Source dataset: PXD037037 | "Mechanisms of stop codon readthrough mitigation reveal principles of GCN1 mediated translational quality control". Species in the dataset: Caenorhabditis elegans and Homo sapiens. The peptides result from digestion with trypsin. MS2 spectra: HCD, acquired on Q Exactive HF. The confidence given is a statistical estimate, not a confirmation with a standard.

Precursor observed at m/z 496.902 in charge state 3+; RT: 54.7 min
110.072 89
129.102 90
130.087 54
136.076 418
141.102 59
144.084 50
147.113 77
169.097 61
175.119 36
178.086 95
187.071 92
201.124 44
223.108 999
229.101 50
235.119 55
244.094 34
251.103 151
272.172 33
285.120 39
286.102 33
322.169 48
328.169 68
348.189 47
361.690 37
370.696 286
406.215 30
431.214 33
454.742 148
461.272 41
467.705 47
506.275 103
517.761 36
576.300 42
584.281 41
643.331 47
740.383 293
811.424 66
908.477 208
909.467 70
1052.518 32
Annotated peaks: 223.108 (a2) | 136.076 (Imm-Y) | 740.383 (y6) | 370.696 (y6^2) | 908.477 (y8) | 251.103 (b2) | 454.742 (y8^2) | 506.275 (y4) | 187.071 (internal AD) | 110.072 (Imm-H) | 811.424 (y7) | 169.097 (internal PA) | 141.102 (internal PA-CO) | 235.119 (internal PH) | 322.169 (y5^2) | 643.331 (y5) | 584.281 (y11^2) | 361.690 (y6-H2O^2) | 175.119 (y1) | 517.761 (y10-H2O^2) | 244.094 (internal ADG) | 272.172 (y2) | 406.215 (y7^2)
Proposed peptides:
- SYADGSPAPHSFPR	very strong, 99%
PTMs: none | Intensity explained: 79% | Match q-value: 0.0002 | Neutral mass: 1487.684 Da | Residues whose order the peaks leave open: S1-Y2, D4-S6, S11-F12